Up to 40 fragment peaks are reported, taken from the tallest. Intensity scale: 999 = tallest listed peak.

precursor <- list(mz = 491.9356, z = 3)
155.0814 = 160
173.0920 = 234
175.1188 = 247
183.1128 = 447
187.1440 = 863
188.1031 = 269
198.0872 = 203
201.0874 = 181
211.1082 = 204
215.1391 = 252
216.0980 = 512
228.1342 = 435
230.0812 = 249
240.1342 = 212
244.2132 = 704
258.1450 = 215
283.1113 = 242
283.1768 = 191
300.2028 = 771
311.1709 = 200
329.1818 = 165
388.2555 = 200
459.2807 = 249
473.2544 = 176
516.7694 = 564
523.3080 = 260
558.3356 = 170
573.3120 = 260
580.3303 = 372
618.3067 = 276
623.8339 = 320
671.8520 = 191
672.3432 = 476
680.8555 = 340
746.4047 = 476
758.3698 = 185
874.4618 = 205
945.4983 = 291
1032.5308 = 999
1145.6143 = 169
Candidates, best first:
  INTLSAQKDDLQK, 99%
PTMs: none
Chemical formula: C62H108N18O23
Mass error: +1.0 ppm
Backbone bonds with an ion: 9 of 12
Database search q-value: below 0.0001
Taxon: Entamoeba histolytica
Residues whose order the peaks leave open: L11-K13
Fragment ions: 187.1440 internal-TL-CO | 188.1031 internal-NT-CO | 198.0872 internal-NT-H2O | 211.1082 b2-NH3+ | 215.1391 internal-TL | 216.0980 internal-NT | 228.1342 b2+ | 258.1450 y2-NH3+ | 311.1709 b3-H2O+ | 329.1818 b3+ | 388.2555 y3+ | 473.2544 y8++ | 516.7694 y9++ | 573.3120 y10++ | 618.3067 y5+ | 623.8339 y11++ | 671.8520 y12-H2O++ | 672.3432 y12-NH3++ | 680.8555 y12++ | 746.4047 y6+ | 874.4618 y7+ | 945.4983 y8+ | 1032.5308 y9+ | 1145.6143 y10+

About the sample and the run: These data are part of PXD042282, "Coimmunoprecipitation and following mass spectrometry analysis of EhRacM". Taxonomy: Entamoeba histolytica HM-1:IMSS. Sample conditions: strain: HM-1:IMSS; material: trophozoites; genotype: HA-EhRacM overexpression; treatment: DSP crosslinking; medium: BIS medium; extract: anti-HA co-immunoprecipitation eluate. The proteins underwent trypsin digestion. The experiment used Orbitrap Fusion Lumos as its mass spectrometer.